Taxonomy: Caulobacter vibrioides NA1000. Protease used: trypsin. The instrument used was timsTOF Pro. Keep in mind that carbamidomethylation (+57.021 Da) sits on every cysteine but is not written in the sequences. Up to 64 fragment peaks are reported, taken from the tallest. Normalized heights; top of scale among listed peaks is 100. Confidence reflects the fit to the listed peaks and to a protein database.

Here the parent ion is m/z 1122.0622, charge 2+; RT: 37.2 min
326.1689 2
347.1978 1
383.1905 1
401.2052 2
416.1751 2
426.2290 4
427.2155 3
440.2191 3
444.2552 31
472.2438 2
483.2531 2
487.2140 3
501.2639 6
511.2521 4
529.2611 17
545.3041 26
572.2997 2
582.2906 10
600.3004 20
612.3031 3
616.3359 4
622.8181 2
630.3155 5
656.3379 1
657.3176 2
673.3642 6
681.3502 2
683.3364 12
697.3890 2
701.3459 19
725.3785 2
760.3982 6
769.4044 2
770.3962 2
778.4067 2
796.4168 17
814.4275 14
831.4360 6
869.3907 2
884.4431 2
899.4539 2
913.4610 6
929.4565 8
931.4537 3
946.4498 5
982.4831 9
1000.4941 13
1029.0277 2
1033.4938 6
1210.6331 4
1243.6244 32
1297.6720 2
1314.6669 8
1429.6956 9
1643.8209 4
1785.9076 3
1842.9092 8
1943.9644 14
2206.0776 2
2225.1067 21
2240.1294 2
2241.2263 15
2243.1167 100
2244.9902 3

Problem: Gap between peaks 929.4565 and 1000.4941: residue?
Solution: A difference of 71.0376 is observed; it matches alanine (A), residue mass 71.0371.

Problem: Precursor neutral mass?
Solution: Result 2242.110 Da; calc: (m/z − 1.00728) × 2.

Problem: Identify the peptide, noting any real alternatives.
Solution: DALTGAATLDAPISDASGATPTAR (prob. 0.99)

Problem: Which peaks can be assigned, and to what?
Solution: y3 at 347.1978 | b4-H2O at 383.1905 | b4 at 401.2052 | b5-H2O at 440.2191 | y4 at 444.2552 | a6 at 501.2639 | b6-H2O at 511.2521 | b6 at 529.2611 | y5 at 545.3041 | a7 at 572.2997 | b7-H2O at 582.2906 | b7 at 600.3004 | y6 at 616.3359 | y7-NH3 at 656.3379 | y7 at 673.3642 | b8-H2O at 683.3364 | b8 at 701.3459 | y8 at 760.3982 | b9-H2O at 796.4168 | b9 at 814.4275 | y9 at 831.4360 | y19-H2O(2+) at 884.4431 | y20-NH3(2+) at 913.4610 | b10 at 929.4565 | y10 at 946.4498 | b11-H2O at 982.4831 | b11 at 1000.4941 | y22(2+) at 1029.0277 | y11 at 1033.4938 | b13 at 1210.6331 | y13 at 1243.6244 | b14 at 1297.6720 | y14 at 1314.6669 | y15 at 1429.6956 | y17 at 1643.8209 | y19 at 1785.9076 | y20 at 1842.9092 | y21 at 1943.9644 | precursor at 2243.1167

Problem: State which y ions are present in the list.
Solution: y3, y4, y5, y6, y7, y8, y9, y10, y11, y13, y14, y15, y17, y19, y20, y21 and y22.